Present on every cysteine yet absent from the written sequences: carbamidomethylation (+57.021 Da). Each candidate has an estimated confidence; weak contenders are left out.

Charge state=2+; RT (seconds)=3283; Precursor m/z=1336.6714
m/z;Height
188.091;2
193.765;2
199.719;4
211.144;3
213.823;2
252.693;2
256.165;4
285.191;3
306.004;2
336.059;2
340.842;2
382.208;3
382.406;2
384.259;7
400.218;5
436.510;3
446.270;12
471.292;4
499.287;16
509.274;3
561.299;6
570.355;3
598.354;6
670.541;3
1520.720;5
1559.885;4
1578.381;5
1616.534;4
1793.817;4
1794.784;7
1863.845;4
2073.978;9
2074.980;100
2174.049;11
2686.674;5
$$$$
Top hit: VDKGVVPLAGTDNETTTQGLDDLASR
Posterior probability: 0.90
Formula: C111H186N32O44
Backbone bonds with an ion: 7 of 25
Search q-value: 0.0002
Neutral mass: 2671.328 Da
Residues whose order the peaks leave open: V1-G4, P7-A9, G10-D12, N13-D21, L23-R26
Labelled peaks: 211.144 (int PL), 256.165 (int GVV), 285.191 (int KGV), 382.208 (b4-H2O+), 384.259 (int KGVV), 400.218 (b4+), 446.270 (y4+), 471.292 (a5+), 499.287 (b5+), 561.299 (y5+), 598.354 (b6+), 1520.720 (y14+), 1793.817 (y17+), 2074.980 (y20+), 2174.049 (y21+)

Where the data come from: The sample analysed here came from Schistosoma mansoni. The digesting enzyme was trypsin. Mass spectrometer used: Q Exactive HF.